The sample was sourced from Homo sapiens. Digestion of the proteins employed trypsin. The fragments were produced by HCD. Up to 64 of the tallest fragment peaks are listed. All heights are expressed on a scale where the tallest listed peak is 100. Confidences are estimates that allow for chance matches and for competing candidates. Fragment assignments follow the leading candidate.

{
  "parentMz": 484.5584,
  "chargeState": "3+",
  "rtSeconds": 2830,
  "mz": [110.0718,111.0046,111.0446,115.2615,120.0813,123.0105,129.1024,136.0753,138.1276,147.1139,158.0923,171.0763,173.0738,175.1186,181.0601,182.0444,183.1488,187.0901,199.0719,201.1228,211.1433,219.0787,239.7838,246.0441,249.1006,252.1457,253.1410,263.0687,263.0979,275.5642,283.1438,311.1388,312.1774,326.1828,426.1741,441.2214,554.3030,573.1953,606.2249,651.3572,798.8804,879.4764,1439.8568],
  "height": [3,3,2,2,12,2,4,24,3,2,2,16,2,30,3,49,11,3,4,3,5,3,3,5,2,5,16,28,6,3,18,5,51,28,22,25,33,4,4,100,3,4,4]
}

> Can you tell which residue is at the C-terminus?
Arginine (R)

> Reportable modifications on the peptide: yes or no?
Yes, it bears oxidation on M2.

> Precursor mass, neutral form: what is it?
With 1.00728 as the proton mass, (m/z − 1.00728) × 3 = 1450.653 Da.

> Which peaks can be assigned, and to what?
y1 175.1186; y2 312.1774; y3 441.2214; y4 554.3030; y5 651.3572; y5++ 326.1828; y7 879.4764; b2 263.0687; b4 573.1953; y1-NH3 158.0923; b2-CH4SO 199.0719; int(IP-CO) 183.1488; int(IP) 211.1433; int(YF-CO) 283.1438; int(YF) 311.1388; imm(H) 110.0718; imm(F) 120.0813; imm(Y) 136.0753

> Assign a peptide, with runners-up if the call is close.
DM[+15.9949]YFDIPLEHR, probability 0.99

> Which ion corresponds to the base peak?
You are looking at y5 at m/z 651.3572, which corresponds to the last 5 residues (PLEHR), charge 1+.

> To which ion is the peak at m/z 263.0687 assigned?
The identity of the m/z 263.0687 peak is b2: the first 2 residues (DM), charge 1+.

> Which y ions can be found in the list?
y1, y2, y3, y4, y5 and y7.